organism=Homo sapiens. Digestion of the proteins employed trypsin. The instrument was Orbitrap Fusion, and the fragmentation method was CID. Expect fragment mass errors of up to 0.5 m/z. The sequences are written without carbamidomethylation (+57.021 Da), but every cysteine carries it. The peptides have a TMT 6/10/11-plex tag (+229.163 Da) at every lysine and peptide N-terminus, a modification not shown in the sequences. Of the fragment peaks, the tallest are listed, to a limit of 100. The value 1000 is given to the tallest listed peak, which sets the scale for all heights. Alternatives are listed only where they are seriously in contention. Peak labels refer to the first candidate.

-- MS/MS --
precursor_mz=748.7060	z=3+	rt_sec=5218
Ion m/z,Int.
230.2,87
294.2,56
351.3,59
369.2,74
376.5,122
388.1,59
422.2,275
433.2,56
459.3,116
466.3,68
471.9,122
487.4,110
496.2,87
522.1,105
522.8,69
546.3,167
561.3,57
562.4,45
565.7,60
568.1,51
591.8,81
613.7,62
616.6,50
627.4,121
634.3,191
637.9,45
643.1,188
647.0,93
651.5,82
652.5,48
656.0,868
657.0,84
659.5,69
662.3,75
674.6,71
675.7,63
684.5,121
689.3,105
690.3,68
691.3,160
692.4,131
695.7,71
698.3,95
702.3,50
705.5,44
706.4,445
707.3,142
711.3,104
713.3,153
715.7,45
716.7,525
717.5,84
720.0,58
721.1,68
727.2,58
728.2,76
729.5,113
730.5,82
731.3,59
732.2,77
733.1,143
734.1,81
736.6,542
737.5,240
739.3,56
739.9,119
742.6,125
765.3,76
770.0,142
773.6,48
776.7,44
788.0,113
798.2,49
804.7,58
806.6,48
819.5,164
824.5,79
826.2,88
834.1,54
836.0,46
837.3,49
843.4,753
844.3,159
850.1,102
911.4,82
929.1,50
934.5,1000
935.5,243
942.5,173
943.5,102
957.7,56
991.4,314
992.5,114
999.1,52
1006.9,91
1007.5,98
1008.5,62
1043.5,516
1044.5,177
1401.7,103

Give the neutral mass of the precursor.
2243.096 Da. Working: subtract the proton mass 1.00728 from the m/z, then multiply by 3.

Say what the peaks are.
388.1	y4
459.3	y5
230.2	y5++
546.3	y6
706.4	y7
843.4	y8
942.5	y9
471.9	y9++
1043.5	y10
627.4	y12++
656.0	y13++
713.3	y14++
487.4	b2
634.3	b3
691.3	b4
819.5	b5
934.5	b6
991.4	b7
1401.7	b11
770.0	b12++
850.1	b13++
929.1	b15++
1006.9	b17++
647.0	y13-H2O++
643.1	b10-H2O++
707.3	y7 M+1
844.3	y8 M+1
935.5	b6 M+1
992.5	b7 M+1
1044.5	y10 M+1

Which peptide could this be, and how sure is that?
1) EQFGQDGPITVHCSAGVGR (99%)